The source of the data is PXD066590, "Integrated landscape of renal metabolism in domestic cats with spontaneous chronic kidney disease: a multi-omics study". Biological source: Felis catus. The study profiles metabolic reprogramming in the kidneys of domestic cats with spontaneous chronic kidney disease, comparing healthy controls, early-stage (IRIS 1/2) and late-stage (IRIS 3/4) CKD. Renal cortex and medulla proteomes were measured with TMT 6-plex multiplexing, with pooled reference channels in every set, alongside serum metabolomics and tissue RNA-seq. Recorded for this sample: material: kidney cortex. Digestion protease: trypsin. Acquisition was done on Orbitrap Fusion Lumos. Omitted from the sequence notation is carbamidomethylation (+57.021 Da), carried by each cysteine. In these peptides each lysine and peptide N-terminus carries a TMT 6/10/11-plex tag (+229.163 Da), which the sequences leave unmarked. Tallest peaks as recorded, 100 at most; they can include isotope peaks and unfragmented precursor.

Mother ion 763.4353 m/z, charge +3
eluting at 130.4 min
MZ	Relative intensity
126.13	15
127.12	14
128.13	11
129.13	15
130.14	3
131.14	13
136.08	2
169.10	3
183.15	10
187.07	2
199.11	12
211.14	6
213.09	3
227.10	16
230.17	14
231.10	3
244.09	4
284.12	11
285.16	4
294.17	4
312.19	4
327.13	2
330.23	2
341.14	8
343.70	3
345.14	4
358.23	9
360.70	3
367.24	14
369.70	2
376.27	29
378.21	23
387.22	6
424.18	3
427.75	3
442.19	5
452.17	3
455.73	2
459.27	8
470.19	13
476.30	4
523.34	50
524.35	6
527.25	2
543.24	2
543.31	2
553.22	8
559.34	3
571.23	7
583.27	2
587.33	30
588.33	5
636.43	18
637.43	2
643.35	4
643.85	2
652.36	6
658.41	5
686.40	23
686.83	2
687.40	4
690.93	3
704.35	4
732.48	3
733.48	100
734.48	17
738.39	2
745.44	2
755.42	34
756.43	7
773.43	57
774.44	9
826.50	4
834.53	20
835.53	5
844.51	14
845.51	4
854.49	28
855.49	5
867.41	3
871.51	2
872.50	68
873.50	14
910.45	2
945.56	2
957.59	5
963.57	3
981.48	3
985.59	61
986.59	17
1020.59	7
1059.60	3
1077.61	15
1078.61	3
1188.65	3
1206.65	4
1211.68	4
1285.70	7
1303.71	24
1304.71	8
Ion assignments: 376.27 y1 | 523.34 y2 | 636.43 y3 | 733.48 y4 | 367.24 y4++ | 834.53 y5 | 963.57 y6 | 1020.59 y7 | 1077.61 y8 | 1206.65 y9 | 1303.71 y10 | 652.36 y10++ | 358.23 b1 | 459.27 b2 | 587.33 b3 | 686.40 b4 | 773.43 b5 | 872.50 b6 | 985.59 b7 | 1211.68 b9 | 945.56 y6-H2O | 1059.60 y8-H2O | 1188.65 y9-H2O | 1285.70 y10-H2O | 643.35 y10-H2O++ | 755.42 b5-H2O | 854.49 b6-H2O | 330.23 a1 | 559.34 a3 | 658.41 a4 | 745.44 a5 | 844.51 a6 | 957.59 a7 | 183.15 internal-LP-CO | 187.07 internal-EG | 199.11 internal-TP | 211.14 internal-LP | 213.09 internal-ET-H2O | 227.10 internal-PE | 231.10 internal-ET | 244.09 internal-EGG | 284.12 internal-PEG | 312.19 internal-TPL | 341.14 internal-PEGG | 345.14 internal-GGET | 470.19 internal-PEGGE | 571.23 internal-PEGGET | 230.17 tag ion | 126.13 tag reporter | 127.12 tag reporter | 128.13 tag reporter | 129.13 tag reporter | 130.14 tag reporter | 131.14 tag reporter | 524.35 y2 13C | 588.33 b3 13C | 637.43 y3 13C | 643.85 y10-H2O++ 13C | 687.40 b4 13C | 734.48 y4 13C | 756.43 b5-H2O 13C | 774.44 b5 13C | 835.53 y5 13C | 845.51 a6 13C | 855.49 b6-H2O 13C | 873.50 b6 13C | 986.59 b7 13C | 1078.61 y8 13C | 1304.71 y10 13C
Rank 1: QTQVSVLPEGGETPLFK
Confidence: near certain
Alternative assignments: none found
PTMs: only the fixed ones | Formula: C98[13C]8H172N22[15N]2O31 | Calculated monoisotopic mass: 2287.2829 Da | Error: +0.5 ppm | Cleavages seen: 16 of 16 | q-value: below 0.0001 | Measured neutral mass: 2287.284 Da